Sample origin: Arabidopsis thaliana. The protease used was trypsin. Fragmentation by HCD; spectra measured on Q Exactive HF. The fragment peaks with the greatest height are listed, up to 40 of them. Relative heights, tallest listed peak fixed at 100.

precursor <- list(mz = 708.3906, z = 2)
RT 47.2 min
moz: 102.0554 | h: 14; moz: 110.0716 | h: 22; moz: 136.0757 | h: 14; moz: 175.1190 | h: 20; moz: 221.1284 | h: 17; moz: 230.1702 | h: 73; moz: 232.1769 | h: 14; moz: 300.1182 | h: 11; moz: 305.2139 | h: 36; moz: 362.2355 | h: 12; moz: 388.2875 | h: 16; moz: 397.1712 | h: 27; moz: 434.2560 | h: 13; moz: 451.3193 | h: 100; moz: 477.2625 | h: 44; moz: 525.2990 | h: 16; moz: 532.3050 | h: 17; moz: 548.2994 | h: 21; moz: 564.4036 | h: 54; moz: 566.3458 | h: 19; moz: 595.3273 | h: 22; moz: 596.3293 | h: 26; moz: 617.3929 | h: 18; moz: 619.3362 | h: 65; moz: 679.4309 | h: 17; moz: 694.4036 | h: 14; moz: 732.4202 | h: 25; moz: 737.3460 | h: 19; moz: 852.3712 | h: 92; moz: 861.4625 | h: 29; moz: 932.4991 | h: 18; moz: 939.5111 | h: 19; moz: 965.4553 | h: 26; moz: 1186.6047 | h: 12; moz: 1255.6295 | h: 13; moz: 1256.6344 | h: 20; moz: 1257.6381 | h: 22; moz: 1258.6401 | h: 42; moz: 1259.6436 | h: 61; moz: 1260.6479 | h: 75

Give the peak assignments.
* 451.3193 = y(1)
* 564.4036 = y(2)
* 679.4309 = y(3)
* 939.5111 = y(5)
* 362.2355 = b(1)
* 477.2625 = b(2)
* 737.3460 = b(4)
* 852.3712 = b(5)
* 965.4553 = b(6)
* 102.0554 = imm. E
* 305.2139 = whole tag

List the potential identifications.
- (tmtpro)-GDMEDIK(tmtpro) (confidence 0.99)
Probably co-isolated: (tmtpro)-ENAIEAPPSDVQDK(tmtpro), charge 3, m/z 707.72; its peaks: b(2) 548.2994, y(2) 566.3458, b(3) 619.3362, y(3) 694.4036, b(4) 732.4202, b(5) 861.4625, b(6) 932.4991